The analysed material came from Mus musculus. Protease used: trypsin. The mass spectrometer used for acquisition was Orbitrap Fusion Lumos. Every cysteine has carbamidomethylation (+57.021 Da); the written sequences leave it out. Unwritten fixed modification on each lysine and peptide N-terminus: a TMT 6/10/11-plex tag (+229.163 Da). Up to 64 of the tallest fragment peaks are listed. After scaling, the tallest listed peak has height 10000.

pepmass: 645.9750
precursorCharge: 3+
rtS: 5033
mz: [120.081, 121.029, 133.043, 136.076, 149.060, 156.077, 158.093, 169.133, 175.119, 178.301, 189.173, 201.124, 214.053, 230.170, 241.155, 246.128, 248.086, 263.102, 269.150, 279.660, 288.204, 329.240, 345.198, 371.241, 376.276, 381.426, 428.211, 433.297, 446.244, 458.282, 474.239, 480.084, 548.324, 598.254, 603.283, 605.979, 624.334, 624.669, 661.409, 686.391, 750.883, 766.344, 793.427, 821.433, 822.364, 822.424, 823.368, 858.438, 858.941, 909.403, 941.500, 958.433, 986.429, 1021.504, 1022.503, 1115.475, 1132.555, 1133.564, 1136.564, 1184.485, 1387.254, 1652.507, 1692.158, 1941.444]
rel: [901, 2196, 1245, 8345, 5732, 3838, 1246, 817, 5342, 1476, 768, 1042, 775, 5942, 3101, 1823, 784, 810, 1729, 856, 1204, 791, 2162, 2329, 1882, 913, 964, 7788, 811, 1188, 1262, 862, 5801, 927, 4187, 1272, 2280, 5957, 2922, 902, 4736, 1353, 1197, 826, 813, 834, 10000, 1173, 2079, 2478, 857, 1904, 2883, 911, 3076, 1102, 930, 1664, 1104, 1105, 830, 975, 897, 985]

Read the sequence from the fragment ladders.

The precursor m/z of 645.9750 at charge 3+ translates to a neutral mass of 1934.903 Da.

The y series is read from the C-terminus and starts from water plus a proton (19.018):
y1 376.276: +357.258 = K(+229.16)
y2 433.297: +57.021 = G
y3 548.324: +115.027 = D
y4 661.409: +113.085 = L/I
y5 821.433: +160.024 = C(+57.02)
Last y -> MH+ (whole peptide): 1114.48 = a gap of unknown composition

b ladder from the N-terminus, baseline proton = 1.007:
b1 345.198: +344.191 = D with the terminal +229.16
b2 474.239: +129.041 = E
b3 603.283: +129.044 = E
b4 766.344: +163.061 = Y
b5 823.368: +57.024 = G
b6 986.429: +163.061 = Y
b7 1115.475: +129.046 = E

The spectrum is assigned to DEEYGYECLDGK, calculated mass 1934.897 Da. Note that the steps do not separate L from I.

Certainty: very high, 99%
Ions assigned:
823.368: b5
136.076: immonium Y
433.297: y2
230.170: cleaved tag
548.324: y3
603.283: b3
661.409: y4
986.429: b6
345.198: b1
958.433: a6
376.276: y1
766.344: b4
474.239: b2
133.043: immonium C(cam)
1115.475: b7
821.433: y5
446.244: a2